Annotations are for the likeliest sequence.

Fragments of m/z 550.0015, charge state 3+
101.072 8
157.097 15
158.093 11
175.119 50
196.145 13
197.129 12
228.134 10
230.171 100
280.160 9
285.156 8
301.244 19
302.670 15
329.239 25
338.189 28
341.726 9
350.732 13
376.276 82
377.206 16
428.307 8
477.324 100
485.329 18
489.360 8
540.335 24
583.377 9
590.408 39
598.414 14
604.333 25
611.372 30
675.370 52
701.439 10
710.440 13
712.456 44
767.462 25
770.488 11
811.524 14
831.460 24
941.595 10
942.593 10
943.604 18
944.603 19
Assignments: y_1 +K(tmt) 376.276, y_2 +T 477.324, y_3 +L 590.408, b_1 +(tmt)-M(ox) 377.206, b_3 +LN 604.333, b_4 +A 675.370, b_6 +VG 831.460, y_4-NH3 701.439, y_4-H2O^2+ 350.732, b_3-CH4SO 540.335, b_4-CH4SO 611.372, b_5-CH4SO 710.440, b_6-CH4SO 767.462, internal AVG 228.134, internal NAV 285.156, immonium Q 101.072, intact tag 230.171
ID: (tmt)-M(ox)LNAVGVQLTK(tmt)
Match confidence: confident
Mods: a TMT 6/10/11-plex tag on the N-terminus, oxidation on M1 and a TMT 6/10/11-plex tag on K11
Molecular formula: C67[13C]8H132N16[15N]2O20S
Monoisotopic mass: 1646.9795 Da
Precursor mass error: +1.9 ppm
Intensity explained: 60%
Backbone bonds with an ion: 7 of 10
Measured neutral mass: 1646.983 Da
Order taken from the database: L2-N3, V5-G6, V7-Q8

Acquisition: The sample analysed here came from Emiliania huxleyi. The digest was prepared with trypsin. Fragmentation: HCD; instrument: Q Exactive HF.